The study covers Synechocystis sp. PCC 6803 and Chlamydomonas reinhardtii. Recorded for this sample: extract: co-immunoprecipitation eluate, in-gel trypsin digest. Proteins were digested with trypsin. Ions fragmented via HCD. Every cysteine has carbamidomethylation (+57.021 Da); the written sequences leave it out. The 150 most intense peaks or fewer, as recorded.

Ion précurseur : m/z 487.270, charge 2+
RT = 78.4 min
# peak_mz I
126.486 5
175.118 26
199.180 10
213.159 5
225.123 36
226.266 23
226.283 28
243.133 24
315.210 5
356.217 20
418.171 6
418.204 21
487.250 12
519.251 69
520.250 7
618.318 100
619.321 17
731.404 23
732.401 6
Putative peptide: (+42.01)-SLIVTGADR
Conf.: 0.99
Competing matches: none found
Molecular formula: C41H72N12O15; Calculated monoisotopic mass: 972.5240 Da; Share of listed intensity explained: 79%; Cleavages seen: 5 of 8; Protein match: Eukaryotic translation initiation factor 3 subunit K (CHLRE_12g515650v5, A8JHW7); Position in protein: 2-10; Species: Chlamydomonas reinhardtii; Observed mass: 972.525 Da; Order not fixed by the main ion series: S1-L2, G6-D8
Annotation: 175.118 y1, 418.204 y4, 519.251 y5, 618.318 y6, 731.404 y7, 243.133 b2, 356.217 b3, 225.123 b2-18, 213.159 int IV, 520.250 y5+i, 619.321 y6+i